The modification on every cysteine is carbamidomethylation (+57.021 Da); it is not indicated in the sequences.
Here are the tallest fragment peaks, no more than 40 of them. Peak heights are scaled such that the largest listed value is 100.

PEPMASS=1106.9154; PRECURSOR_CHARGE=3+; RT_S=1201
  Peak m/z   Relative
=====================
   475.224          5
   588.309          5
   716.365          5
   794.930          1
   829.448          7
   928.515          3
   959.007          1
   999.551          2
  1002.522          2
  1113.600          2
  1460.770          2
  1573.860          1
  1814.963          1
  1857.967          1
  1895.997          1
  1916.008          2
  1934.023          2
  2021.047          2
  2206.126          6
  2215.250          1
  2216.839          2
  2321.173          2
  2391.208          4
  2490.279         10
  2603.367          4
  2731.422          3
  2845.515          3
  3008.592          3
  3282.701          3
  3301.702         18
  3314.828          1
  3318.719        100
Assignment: YFPIIDDLKNQIIASTTSNANAVLQIDNAR
Estimated confidence: 0.90
Could also be: nothing close
Mods: none | Formula: C146H236N40O48 | Mass error: -0.4 ppm | Cleavages seen: 12 of 29 | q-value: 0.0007 | Source protein: Keratin, type I cytoskeletal 25 (KRT25, Q7Z3Z0) | Protein's organism: Homo sapiens | Residues the ladder does not order: Y1-F2, P3-I12, A14-T17, N19-A20, D27-R30
Assignments:
parent	3318.72
b23	2490.28
y7	829.45
b20	2206.13
y6	716.37
y4	475.22
y5	588.31
b22	2391.21
b24	2603.37
y28	3008.59
y8	928.52
b25	2731.42
b18	2021.05
b17-H2O	1916.01
y10	1113.60
b17	1934.02
b18-NH3²⁺	1002.52
b12	1460.77
y9	999.55
b17-NH3²⁺	959.01
b16-H2O	1814.96
b13	1573.86

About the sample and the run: The sample was obtained from Homo sapiens. The digest was prepared with trypsin. Fragmentation by CID; spectra measured on timsTOF Pro.